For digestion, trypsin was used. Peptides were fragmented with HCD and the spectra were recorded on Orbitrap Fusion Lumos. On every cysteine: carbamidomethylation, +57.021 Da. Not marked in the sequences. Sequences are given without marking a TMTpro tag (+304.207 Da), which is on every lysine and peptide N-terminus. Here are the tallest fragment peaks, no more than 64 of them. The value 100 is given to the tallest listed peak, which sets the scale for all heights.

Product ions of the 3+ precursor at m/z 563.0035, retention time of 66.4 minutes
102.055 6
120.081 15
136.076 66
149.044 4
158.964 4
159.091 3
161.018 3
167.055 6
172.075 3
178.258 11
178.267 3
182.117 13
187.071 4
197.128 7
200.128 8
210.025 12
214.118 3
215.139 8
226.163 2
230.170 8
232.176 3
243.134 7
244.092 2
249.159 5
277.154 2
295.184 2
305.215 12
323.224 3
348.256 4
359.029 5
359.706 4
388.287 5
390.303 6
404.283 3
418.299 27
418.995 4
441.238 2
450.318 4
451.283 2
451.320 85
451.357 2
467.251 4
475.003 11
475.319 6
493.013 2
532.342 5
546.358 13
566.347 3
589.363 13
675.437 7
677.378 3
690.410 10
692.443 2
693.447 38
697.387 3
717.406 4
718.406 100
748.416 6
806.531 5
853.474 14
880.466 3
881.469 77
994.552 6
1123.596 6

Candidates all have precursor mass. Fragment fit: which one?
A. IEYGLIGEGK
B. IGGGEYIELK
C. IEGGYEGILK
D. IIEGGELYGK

Option B: IGGGEYIELK.

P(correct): 99%
Identified fragments: b5 at 718.406, y1 at 451.320, b6 at 881.469, imm. Y at 136.076, y3 at 693.447, b1 at 418.299, a6 at 853.474, b4 at 589.363, tag ion at 305.215, a5 at 690.410, int IE-CO at 215.139, y3-H2O at 675.437, int IE at 243.134, a1 at 390.303, b2 at 475.319, b8 at 1123.596, b7 at 994.552, imm. E at 102.055, y4 at 806.531, int YI-CO at 249.159, b3 at 532.342, int GE at 187.071, int YI at 277.154, int GGE at 244.092, y1++ at 226.163